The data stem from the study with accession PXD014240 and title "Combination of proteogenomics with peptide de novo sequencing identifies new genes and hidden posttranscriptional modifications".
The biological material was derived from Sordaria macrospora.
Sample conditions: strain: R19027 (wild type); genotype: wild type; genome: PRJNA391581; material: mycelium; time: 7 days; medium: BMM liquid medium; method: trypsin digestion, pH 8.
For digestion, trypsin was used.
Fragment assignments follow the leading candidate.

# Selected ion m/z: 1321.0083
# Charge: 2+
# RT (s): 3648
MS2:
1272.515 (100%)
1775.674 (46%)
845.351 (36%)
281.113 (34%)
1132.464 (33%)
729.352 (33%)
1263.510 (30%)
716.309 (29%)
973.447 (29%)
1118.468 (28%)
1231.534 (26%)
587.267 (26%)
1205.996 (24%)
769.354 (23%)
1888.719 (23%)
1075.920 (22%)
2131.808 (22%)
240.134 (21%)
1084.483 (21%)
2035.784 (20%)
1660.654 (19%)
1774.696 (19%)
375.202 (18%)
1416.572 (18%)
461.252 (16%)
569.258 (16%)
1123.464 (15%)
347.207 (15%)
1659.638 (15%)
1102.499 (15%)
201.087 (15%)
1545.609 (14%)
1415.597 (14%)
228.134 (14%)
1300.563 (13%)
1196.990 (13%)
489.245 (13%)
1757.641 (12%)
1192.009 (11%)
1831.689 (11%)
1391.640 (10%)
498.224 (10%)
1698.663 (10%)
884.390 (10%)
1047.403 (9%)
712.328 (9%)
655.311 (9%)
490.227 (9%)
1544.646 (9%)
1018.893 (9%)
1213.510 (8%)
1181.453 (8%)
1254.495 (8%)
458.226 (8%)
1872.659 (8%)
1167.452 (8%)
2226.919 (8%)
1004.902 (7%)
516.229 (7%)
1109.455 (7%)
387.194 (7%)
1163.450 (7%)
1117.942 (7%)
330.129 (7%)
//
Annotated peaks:
* 201.09 = b2
* 228.13 = int(GGL)
* 281.11 = y2
* 330.13 = b3
* 375.20 = int(FGGL)
* 458.23 = b4
* 490.23 = y5-H2O
* 516.23 = int(EEKE)
* 569.26 = b5-H2O
* 587.27 = b5
* 655.31 = y6
* 712.33 = y7
* 716.31 = b6
* 769.35 = y8
* 845.35 = b7
* 884.39 = y9
* 973.45 = b8
* 1084.48 = b9-H2O
* 1102.50 = b9
* 1213.51 = b10-H2O
* 1231.53 = b10
* 1254.50 = b22^2
* 1300.56 = b11-H3PO4
* 1415.60 = b12-H3PO4
* 1544.65 = b13-H3PO4
* 1659.64 = b14-H3PO4
* 1660.65 = b14-H3PO4 iso1
* 1698.66 = y16-H3PO4
* 1757.64 = b14
* 1774.70 = b15-H3PO4
* 1831.69 = b16-H3PO4
* 1872.66 = b15
* 1888.72 = b17-H3PO4
* 2035.78 = b18-H3PO4
Candidates:
- AEEKEEEKEES(+79.97)DEDDGGFGGLFD (confidence 0.98)
Calculated mass: 2639.9912 Da | Cleavages seen: 15 of 22 | Protein match: 60S acidic ribosomal protein P0 (SMACR_00356, A0A8S8ZQ76) | Measured neutral mass: 2640.002 Da